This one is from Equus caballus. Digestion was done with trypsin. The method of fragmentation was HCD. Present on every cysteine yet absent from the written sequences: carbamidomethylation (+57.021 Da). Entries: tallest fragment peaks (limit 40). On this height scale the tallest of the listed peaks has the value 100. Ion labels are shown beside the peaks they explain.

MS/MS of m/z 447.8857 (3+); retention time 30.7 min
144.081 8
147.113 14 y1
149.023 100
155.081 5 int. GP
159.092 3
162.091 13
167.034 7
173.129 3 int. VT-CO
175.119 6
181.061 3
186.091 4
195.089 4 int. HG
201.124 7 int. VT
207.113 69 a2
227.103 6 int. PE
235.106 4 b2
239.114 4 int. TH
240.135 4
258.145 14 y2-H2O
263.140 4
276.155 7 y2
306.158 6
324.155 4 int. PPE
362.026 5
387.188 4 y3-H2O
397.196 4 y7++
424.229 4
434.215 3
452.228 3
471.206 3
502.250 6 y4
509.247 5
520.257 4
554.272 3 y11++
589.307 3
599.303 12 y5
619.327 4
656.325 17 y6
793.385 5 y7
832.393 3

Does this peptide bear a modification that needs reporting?
None.

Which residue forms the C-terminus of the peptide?
Lysine (K).

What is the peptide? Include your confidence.
SFGGVTHGPPEEK
Estimated probability: 99%

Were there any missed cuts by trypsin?
There are none.

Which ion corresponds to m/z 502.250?
What appears at m/z 502.250 is y4, namely the last 4 residues (PEEK), charge 1+.

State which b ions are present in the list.
b2.